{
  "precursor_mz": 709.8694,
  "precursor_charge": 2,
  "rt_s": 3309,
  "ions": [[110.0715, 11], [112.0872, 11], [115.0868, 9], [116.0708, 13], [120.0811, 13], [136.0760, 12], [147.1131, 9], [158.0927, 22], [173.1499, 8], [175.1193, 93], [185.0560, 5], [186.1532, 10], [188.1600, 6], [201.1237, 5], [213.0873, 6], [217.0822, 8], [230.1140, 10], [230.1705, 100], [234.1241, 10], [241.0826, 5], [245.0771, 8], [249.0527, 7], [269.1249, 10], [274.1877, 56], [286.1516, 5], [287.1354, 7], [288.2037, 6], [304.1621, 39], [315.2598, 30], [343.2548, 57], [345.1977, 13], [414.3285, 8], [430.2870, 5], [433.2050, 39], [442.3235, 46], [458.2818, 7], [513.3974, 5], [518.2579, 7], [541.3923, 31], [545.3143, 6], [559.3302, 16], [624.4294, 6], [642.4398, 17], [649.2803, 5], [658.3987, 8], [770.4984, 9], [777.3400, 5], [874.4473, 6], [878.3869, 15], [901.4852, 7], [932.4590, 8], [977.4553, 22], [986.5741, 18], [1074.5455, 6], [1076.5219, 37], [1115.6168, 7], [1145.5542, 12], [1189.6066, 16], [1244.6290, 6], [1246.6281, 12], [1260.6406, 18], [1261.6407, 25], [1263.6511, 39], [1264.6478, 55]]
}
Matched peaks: 175.1193 (y1) | 274.1877 (y2) | 518.2579 (y4) | 1074.5455 (y9) | 345.1977 (b1) | 458.2818 (b2) | 559.3302 (b3) | 658.3987 (b4) | 901.4852 (b6) | 1145.5542 (b8) | 1244.6290 (b9) | 158.0927 (y1-17) | 430.2870 (a2) | 112.0872 (immonium R-17) | 230.1705 (tag ion)
Top hit: [TMT6plex]-DLTVQDEDVR
ID confidence: 0.99
Modifications: a TMT 6/10/11-plex tag on the N-terminus; Monoisotopic mass: 1417.7252 Da; Precursor mass error: -0.7 ppm; Intensity explained: 32%; Organism: Drosophila melanogaster; Measured neutral mass: 1417.724 Da

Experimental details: Organism: Drosophila melanogaster. The proteins were cleaved with trypsin. Fragmentation | HCD.